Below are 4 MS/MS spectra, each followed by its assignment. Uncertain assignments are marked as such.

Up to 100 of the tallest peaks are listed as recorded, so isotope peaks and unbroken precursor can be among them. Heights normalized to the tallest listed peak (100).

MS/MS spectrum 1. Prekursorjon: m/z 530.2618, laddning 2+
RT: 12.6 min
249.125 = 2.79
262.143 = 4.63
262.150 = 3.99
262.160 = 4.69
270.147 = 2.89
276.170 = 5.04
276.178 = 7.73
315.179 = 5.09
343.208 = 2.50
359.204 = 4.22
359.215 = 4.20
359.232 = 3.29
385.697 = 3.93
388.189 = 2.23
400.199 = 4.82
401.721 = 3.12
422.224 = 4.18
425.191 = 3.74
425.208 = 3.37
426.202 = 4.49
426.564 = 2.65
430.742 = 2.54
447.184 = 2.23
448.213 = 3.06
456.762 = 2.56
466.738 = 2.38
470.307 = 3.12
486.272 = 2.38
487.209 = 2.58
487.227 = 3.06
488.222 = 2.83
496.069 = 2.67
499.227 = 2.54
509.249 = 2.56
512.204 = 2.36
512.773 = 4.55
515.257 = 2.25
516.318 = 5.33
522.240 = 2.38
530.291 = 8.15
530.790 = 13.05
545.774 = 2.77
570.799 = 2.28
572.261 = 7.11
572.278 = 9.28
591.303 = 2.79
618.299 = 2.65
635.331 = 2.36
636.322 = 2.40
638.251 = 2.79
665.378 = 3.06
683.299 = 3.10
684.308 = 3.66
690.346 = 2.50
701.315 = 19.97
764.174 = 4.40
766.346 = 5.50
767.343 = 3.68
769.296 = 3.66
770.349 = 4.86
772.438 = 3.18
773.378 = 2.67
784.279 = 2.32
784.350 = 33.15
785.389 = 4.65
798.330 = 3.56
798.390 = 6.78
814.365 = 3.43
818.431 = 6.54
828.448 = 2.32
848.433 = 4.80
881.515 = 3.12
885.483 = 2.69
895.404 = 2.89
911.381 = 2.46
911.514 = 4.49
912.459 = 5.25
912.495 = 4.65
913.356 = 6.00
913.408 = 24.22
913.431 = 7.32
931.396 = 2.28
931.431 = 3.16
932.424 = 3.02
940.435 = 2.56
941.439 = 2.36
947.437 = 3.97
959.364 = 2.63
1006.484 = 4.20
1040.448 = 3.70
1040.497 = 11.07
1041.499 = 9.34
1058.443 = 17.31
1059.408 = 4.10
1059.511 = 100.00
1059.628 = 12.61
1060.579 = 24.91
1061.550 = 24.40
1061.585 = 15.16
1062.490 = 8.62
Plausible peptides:
1. FKT[Dehydrated]EFYDK - 0.85
2. FKTE[Dehydrated]FYDK - 0.05
The site of the modification is ambiguous.
Labelled peaks (first sequence):
ion	m/z
y(2)	262.143
y(3)	425.208
y(4)	572.278
y(5)	701.315
y(6)	784.350
y(7)	912.459
b(2)	276.170
b(3)	359.204
b(5)	635.331
b(6)	798.390
b(7)	913.408
y(5)-H2O	683.299
y(6)-H2O	766.346
y(7)-NH3^2	448.213
b(5)-NH3	618.299
b(7)-H2O	895.404
y(6)-H2O M+1	767.343

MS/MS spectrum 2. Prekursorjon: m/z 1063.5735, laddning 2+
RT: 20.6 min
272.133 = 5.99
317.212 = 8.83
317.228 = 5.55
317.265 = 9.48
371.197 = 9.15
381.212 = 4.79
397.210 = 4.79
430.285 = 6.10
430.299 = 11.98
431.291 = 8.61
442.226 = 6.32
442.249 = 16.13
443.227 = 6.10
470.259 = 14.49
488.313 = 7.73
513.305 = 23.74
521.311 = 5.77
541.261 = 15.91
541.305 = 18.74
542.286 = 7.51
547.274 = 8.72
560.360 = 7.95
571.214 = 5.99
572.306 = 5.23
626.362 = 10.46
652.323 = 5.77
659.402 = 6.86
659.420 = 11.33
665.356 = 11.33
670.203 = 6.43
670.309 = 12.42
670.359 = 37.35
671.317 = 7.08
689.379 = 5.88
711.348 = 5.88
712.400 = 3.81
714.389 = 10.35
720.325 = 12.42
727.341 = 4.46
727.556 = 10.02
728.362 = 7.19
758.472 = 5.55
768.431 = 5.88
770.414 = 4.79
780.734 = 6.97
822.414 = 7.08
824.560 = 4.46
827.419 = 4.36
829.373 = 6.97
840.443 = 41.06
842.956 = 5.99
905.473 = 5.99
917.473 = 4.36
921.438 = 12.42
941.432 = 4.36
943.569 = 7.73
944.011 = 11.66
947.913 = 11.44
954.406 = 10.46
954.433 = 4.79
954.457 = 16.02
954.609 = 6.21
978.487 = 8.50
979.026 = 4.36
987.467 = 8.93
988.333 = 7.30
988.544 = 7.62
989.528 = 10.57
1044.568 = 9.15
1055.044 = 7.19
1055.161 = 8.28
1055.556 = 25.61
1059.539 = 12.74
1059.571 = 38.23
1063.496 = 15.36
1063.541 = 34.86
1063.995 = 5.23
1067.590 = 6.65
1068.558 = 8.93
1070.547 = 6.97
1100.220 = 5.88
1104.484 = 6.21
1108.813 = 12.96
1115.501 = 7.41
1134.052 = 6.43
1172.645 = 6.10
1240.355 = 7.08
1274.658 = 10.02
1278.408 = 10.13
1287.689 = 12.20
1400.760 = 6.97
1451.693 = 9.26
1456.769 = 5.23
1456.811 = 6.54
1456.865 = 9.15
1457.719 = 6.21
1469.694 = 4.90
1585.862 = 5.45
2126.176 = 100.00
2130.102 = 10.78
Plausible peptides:
1. AVAAEVEGLNIADDVTQLIGK - 0.99
Labelled peaks:
ion	m/z
y(3)	317.212
y(4)	430.299
y(6)	659.402
y(7)	758.472
y(9)	988.544
y(10)	1059.571
y(11)	1172.645
y(14)	1456.811
y(15)	1585.862
y(16)^2	842.956
b(5)	442.226
b(6)	541.305
b(9)	840.443
b(11)	1067.590
b(7)-H2O	652.323
a(6)	513.305
prec-NH3^2	1055.044

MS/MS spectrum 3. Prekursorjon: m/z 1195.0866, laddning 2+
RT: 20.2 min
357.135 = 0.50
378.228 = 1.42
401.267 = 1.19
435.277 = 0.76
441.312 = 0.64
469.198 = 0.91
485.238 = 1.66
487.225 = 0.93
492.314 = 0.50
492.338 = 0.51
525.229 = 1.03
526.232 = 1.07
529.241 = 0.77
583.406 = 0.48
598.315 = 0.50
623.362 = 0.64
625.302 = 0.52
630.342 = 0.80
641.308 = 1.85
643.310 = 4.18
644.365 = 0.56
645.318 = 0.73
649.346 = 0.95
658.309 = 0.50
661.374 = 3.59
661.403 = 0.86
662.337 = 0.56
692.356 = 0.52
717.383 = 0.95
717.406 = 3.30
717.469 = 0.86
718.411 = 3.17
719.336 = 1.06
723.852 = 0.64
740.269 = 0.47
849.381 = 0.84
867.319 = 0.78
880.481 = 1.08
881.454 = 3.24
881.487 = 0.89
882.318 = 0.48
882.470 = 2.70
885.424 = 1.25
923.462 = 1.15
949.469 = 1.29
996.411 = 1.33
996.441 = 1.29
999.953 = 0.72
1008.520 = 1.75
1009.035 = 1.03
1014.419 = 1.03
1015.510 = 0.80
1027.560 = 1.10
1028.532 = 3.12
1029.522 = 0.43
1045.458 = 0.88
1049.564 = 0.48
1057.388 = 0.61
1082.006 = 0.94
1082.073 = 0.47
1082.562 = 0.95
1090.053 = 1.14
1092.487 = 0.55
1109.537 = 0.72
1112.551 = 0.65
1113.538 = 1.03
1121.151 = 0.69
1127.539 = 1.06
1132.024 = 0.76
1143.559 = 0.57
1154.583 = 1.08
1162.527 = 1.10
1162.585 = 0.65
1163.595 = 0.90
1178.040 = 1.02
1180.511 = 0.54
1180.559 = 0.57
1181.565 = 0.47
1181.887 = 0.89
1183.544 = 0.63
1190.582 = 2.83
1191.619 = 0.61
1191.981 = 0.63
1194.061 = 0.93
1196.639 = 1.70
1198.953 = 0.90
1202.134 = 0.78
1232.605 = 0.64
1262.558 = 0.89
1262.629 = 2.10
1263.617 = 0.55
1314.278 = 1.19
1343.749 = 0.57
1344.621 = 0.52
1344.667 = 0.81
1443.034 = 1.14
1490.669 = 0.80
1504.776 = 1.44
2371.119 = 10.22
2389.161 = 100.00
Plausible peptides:
1. EPM[Oxidation]IGVNQELAYFYPE[Carbamidomethyl]LFR - 0.25
Labelled peaks:
ion	m/z
y(3)	435.277
y(6)	881.454
y(7)	1028.532
y(9)	1262.629
y(11)	1504.776
y(14)^2	923.462
y(16)^2	1008.520
b(4)	487.225
b(6)	643.310
b(8)	885.424
b(10)	1127.539
b(5)-H2O	526.232
b(6)-H2O	625.302
b(9)-H2O	996.441
b(10)-H2O	1109.537
b(11)-H2O	1180.559
b(12)-NH3	1344.621
prec	2389.161
b(11)-H2O M+1	1181.565

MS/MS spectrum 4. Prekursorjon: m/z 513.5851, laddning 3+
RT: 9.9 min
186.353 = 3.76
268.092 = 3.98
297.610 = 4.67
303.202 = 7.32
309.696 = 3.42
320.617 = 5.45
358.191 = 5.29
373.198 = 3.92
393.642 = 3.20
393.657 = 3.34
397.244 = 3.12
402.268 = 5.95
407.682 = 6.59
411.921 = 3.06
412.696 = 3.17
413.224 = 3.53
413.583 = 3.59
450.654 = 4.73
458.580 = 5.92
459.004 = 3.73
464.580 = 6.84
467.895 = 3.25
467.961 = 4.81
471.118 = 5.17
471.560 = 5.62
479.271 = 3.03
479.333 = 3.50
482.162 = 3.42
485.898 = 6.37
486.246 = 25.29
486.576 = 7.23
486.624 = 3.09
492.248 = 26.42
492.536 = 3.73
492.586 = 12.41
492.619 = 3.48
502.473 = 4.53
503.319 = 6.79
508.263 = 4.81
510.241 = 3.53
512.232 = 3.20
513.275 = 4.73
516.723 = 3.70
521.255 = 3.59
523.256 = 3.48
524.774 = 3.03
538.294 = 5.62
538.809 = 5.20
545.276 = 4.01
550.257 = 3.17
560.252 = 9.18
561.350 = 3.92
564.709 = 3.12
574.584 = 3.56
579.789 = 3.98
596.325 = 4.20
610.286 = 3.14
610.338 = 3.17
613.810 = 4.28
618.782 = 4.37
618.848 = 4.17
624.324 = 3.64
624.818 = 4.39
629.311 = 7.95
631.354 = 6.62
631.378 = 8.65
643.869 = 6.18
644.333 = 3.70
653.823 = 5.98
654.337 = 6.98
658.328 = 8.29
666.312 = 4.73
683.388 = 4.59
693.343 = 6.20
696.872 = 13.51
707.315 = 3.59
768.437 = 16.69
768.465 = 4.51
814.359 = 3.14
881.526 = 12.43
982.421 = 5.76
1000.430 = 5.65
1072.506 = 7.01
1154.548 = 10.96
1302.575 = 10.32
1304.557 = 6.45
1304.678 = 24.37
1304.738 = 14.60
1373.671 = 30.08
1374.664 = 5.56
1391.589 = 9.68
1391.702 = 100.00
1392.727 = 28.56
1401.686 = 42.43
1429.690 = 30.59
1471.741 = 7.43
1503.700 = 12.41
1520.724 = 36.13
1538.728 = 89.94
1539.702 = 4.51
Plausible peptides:
1. M[Oxidation]SGGDH[Carbamidomethyl]IHAGTVVGK - 0.55
2. [Carbamidomethyl]-M[Oxidation]SGGDHIHAGTVVGK - 0.10
3. M[Oxidation]SGGD[Carbamidomethyl]HIHAGTVVGK - 0.05
The site of the modification is ambiguous.
Labelled peaks (first sequence):
ion	m/z
y(3)	303.202
y(4)	402.268
y(5)	503.319
y(7)	631.378
y(8)	768.437
y(9)	881.526
y(10)^2	538.294
y(12)^2	624.324
y(13)	1304.678
y(14)	1391.702
b(12)^2	618.782
y(13)-NH3^2	644.333
y(14)-H2O	1373.671
b(6)-H2O^2	320.617
b(7)-CH4SO	707.315
prec-CH4SO^3	492.248
prec-CH4SO^3 M+1	492.586
y(14)-H2O M+1	1374.664

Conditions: The sample was prepared from Oryza sativa. The study seeks protein interactors of DNR1, a rice factor regulating nitrogen use efficiency. DNR1-Flag was immunoprecipitated from transgenic rice lines and co-purified proteins were identified by mass spectrometry. Experimental condition: strain: Zhonghua 11; genotype: pAct::DNR1-Flag transgenic; treatment: anti-Flag co-immunoprecipitation of DNR1-Flag; extract: anti-Flag immunoprecipitate, gel band. Digestion: trypsin. Acquired on autoflex with CID.